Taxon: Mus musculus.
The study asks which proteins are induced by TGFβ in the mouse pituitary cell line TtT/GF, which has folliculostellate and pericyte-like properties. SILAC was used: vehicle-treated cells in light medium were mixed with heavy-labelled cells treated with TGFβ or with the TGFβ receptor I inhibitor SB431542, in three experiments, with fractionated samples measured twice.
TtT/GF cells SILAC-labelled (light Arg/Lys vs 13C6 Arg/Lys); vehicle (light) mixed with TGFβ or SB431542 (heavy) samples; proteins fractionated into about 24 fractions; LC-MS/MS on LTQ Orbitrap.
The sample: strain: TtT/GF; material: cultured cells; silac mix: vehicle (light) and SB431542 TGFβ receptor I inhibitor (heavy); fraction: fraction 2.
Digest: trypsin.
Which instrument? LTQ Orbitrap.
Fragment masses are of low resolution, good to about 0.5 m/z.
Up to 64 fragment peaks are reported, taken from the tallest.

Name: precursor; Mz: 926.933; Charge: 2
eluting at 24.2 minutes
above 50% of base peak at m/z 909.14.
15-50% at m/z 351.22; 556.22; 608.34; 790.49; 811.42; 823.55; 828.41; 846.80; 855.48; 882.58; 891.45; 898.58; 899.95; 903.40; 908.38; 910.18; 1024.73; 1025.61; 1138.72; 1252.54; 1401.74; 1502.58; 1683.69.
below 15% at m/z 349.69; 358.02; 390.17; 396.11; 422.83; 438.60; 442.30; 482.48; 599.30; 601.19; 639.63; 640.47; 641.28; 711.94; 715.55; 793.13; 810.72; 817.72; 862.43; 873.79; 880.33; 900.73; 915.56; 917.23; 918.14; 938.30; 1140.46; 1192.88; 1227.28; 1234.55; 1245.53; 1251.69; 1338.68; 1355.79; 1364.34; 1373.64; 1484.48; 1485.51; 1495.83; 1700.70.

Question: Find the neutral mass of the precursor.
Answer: 1851.851 Da, which is the difference m/z − 1.00728 multiplied by 2.

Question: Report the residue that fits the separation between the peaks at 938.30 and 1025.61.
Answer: The gap comes to 87.31. The residue that fits is serine (S), residue mass 87.03.

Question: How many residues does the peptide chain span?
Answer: Residues: 17.

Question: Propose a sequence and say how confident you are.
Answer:
#1 AAQSNENLSDSQQEPTK(+6) [99%]

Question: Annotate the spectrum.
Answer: 1138.72 (y10) | 1025.61 (y9) | 823.55 (y7) | 1252.54 (y11) | 1502.58 (b14) | 882.58 (y16-H2O++) | 828.41 (b8) | 891.45 (y16++) | 351.22 (y3) | 811.42 (b8-NH3) | 1683.69 (b16-NH3) | 608.34 (y5) | 715.55 (b7) | 1373.64 (b13) | 1245.53 (b12) | 601.19 (b6) | 938.30 (y8) | 1234.55 (y11-H2O) | 1495.83 (y13) | 1355.79 (b13-H2O) | 1700.70 (b16) | 358.02 (b4) | 915.56 (b9)

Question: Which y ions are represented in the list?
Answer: y3, y5, y7, y8, y9, y10, y11, y13 and y16.

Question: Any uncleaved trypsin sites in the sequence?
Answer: No missed sites.

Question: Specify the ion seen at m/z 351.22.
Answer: m/z 351.22 is assigned as y3, that is, the last 3 residues (PTK), charge 1+.